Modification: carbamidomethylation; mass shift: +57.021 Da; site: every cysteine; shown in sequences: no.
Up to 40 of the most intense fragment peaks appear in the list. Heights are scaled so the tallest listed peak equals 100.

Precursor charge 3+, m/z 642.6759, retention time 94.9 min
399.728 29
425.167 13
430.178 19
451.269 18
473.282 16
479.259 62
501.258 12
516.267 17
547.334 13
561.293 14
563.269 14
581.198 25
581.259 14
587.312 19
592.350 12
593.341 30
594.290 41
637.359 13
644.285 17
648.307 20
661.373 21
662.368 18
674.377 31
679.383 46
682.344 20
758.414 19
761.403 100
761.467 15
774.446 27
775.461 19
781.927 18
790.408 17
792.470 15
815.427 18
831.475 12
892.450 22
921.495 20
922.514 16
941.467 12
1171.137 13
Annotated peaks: [(561.293, "y5"), (674.377, "y6"), (761.403, "y7"), (892.450, "y8"), (479.259, "b4"), (592.350, "b5"), (679.383, "b6"), (792.470, "b7"), (661.373, "b6-H2O"), (774.446, "b7-H2O"), (451.269, "a4")]
Candidates:
1. DHLIISIELMSIDDIAK [0.90]
Chemical formula: C85H144N20O28S
Monoisotopic mass: 1925.0180 Da
Mass error: -6.3 ppm
Intensity explained: 41%
Backbone bonds with an ion: 8 of 16
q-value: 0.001
Neutral mass: 1925.006 Da
Order taken from the database: D1-I4, E8-L9, D13-K17

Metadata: Derived from Adineta vaga. Proteolysis: trypsin. The instrument was timsTOF Pro.